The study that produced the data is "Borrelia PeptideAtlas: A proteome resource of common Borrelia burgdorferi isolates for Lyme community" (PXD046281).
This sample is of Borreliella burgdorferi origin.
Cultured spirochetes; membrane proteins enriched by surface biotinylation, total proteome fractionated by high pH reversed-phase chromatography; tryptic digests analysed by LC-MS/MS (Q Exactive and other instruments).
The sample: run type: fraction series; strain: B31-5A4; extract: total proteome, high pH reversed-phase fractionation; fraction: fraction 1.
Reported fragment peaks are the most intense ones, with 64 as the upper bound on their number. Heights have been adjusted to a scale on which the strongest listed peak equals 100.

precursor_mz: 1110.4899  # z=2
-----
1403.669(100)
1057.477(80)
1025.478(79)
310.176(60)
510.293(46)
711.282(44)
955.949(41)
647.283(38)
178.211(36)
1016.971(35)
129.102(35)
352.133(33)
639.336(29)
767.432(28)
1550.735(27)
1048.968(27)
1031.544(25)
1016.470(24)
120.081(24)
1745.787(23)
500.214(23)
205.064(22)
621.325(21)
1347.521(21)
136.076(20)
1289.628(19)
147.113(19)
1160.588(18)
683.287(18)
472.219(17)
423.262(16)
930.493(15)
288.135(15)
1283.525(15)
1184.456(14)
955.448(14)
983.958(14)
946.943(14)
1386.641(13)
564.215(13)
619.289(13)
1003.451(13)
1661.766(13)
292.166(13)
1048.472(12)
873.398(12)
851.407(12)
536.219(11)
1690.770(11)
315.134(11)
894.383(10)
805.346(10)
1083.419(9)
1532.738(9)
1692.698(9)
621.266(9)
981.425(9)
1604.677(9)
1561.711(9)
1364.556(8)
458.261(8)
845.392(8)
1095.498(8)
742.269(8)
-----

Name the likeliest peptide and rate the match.
(ac)-M(ox)GFM(ox)EFNEETYKESLYK
Chance of being right: 0.90
Next best: none in contention

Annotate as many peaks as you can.
imm(F) at 120.081, y1-H2O at 129.102, imm(Y) at 136.076, y1 at 147.113, y2-H2O at 292.166, y2 at 310.176, GFM(ox) internal at 352.133, y3 at 423.262, KESL internal at 458.261, y4 at 510.293, y5-H2O at 621.325, y5 at 639.336, y6 at 767.432, y7 at 930.493, y8 at 1031.544, y9 at 1160.588, y10 at 1289.628, y11-NH3 at 1386.641, y11 at 1403.669, y12-H2O at 1532.738, y12 at 1550.735, y13-H2O at 1661.766

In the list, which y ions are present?
y1, y2, y3, y4, y5, y6, y7, y8, y9, y10, y11 and y12.

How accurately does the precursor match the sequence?
Against the calculated m/z of 1110.4792, the error is +9.6 ppm.